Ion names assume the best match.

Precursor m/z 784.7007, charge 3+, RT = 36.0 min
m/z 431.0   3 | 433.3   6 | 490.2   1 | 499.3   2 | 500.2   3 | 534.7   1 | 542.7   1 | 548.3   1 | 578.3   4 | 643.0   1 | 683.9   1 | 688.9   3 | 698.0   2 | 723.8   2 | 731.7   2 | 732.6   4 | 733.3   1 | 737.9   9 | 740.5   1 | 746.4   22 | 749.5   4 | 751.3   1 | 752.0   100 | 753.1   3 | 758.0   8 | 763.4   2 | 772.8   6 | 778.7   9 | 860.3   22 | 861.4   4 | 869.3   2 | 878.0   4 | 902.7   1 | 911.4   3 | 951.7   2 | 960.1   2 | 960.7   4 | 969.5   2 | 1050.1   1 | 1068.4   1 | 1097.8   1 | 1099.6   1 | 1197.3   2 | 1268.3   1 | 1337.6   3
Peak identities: y2 = 433.3 | y6 = 860.3 | y7++ = 499.3 | y9++ = 578.3 | y12++ = 749.5 | y14++ = 878.0 | b15++ = 960.7 | b3-H3PO4 = 500.2 | b8-H3PO4 = 1099.6 | b10-H2O = 1337.6 | b11-H3PO4++ = 698.0 | b11-H2O++ = 737.9 | b15-H3PO4++ = 911.4 | b12-H3PO4++ or y5-NH3 = 746.4 | prec-H3PO4+++ = 752.0 | prec-H2O+++ = 778.7 | y6 M+1 = 861.4
Best match: [TMT6plex]-SNS[Phospho]QENVEASHPSQDGK[TMT6plex]
Match confidence: 50%
Could also be: [TMT6plex]-S[Phospho]NSQENVEASHPSQDGK[TMT6plex] [45%]
The site of the modification is ambiguous.
Protein match: Amyloid-beta A4 precursor protein-binding family A member 1 (Apba1, B2RUJ5) | Residues: 571-587 | Species: Mus musculus | Observed mass: 2351.080 Da

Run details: The origin of the sample is Mus musculus. Protein digestion was performed with trypsin. The peptide ions were fragmented by CID. Fragments were measured at unit resolution, so match them within 0.5 m/z.